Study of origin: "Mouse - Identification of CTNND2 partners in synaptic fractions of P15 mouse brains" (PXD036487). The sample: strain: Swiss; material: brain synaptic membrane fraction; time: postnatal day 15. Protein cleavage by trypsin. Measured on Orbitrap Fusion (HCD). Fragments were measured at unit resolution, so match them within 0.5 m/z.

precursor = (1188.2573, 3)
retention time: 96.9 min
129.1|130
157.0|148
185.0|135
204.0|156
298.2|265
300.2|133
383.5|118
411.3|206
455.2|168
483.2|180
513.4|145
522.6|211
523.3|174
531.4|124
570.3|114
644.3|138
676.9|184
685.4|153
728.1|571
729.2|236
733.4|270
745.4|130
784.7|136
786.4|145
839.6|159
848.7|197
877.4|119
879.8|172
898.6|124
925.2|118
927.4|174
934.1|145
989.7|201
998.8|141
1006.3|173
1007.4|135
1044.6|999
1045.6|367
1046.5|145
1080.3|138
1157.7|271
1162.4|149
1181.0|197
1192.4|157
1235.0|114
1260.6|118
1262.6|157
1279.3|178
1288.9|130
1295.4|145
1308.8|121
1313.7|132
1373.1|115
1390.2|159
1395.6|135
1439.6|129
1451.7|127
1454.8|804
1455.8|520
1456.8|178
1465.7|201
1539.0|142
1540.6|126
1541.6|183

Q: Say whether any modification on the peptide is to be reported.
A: No modification to report.

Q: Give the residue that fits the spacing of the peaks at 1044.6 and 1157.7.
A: Observed 113.1, residue mass 113.1, matched to leucine or isoleucine (L/I).

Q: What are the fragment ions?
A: 745.4 = y6, 1044.6 = y9, 1157.7 = y10, 1454.8 = y13, 728.1 = y13^2, 784.7 = y14^2, 1192.4 = y23^2, 1279.3 = y25^2, 185.0 = b2, 483.2 = b5, 570.3 = b6, 685.4 = b7, 786.4 = b8, 1465.7 = b15, 1308.8 = b27^2, 129.1 = y1-H2O, 934.1 = y17^2 or b20^2, 998.8 = y29^3 or b21^2, 1006.3 = y19^2 or b10, 1045.6 = y9 13C, 1455.8 = y13 13C

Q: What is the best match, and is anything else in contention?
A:
#1 SPQGLSDTGYSSDGISGSLGEIPSLIPSDEKDLLK [98%]

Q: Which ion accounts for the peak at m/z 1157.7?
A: m/z 1157.7 is assigned as y10, that is, the last 10 residues (IPSDEKDLLK), charge 1+.

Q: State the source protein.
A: Protein piccolo (Pclo, Q9QYX7), residues 1292 to 1326.

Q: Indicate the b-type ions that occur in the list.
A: b2, b5, b6, b7, b8, b15 and b27.